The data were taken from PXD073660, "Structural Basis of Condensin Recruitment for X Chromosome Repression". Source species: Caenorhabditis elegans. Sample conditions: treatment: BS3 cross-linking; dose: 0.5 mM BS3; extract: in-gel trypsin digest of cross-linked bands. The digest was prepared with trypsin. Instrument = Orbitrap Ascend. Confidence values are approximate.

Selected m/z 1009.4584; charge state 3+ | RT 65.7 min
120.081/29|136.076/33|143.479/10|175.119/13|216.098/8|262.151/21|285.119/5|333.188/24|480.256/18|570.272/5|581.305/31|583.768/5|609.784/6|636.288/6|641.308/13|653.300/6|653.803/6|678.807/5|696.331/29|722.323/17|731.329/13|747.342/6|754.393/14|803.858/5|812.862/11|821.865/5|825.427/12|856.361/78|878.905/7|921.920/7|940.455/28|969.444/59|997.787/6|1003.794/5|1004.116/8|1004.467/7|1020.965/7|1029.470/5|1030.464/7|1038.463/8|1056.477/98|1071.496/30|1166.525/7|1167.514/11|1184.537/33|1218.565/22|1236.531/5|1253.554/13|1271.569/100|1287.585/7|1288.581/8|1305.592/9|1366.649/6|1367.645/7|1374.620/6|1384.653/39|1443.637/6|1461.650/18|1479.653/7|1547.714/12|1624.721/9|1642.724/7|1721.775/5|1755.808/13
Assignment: MSTLHALADMFSSSYLSQSLC(cam)DTFASR
Reliability: 99%
Mods: carbamidomethylation on C21 | Chemical formula: C129H200N34O44S3 | Monoisotopic mass: 3025.3620 Da | Precursor mass error: -2.8 ppm | Matched intensity: 91% | Backbone bonds with an ion: 21 of 26 | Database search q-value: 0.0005 | Protein match: Condensin complex subunit 1 (dpy-28, Q9U2M1) | Protein positions: 396-422 | Protein's organism: Caenorhabditis elegans | Measured neutral mass: 3025.353 Da | Stretches of unproven order: M1-H5
Assigned peaks:
120.081: imm(F)
136.076: imm(Y)
175.119: y1
216.098: internal SQ
262.151: y2
333.188: y3
480.256: y4
570.272: b5
581.305: y5
583.768: y10-H2O^2
609.784: b11^2
636.288: y11^2
641.308: b6
653.300: b12^2
653.803: b12^2 iso1
696.331: y6
731.329: b14-H2O^2
754.393: b7
812.862: b15-H2O^2
821.865: b15^2
825.427: b8
856.361: y7
921.920: b17^2
940.455: b9
969.444: y8
1003.794: precursor-NH3^3
1029.470: b19^2
1038.463: y9-H2O
1056.477: y9
1071.496: b10
1166.525: y10-H2O
1167.514: y10-NH3
1184.537: y10
1218.565: b11
1253.554: y11-H2O
1271.569: y11
1287.585: b12-H2O
1288.581: y23-H2O^2
1305.592: b12
1366.649: y12-H2O
1367.645: y12-H2O iso1
1374.620: b13-H2O
1384.653: y12
1461.650: b14-H2O
1479.653: b14
1547.714: y13
1624.721: b15-H2O
1642.724: b15
1721.775: y15
1755.808: b16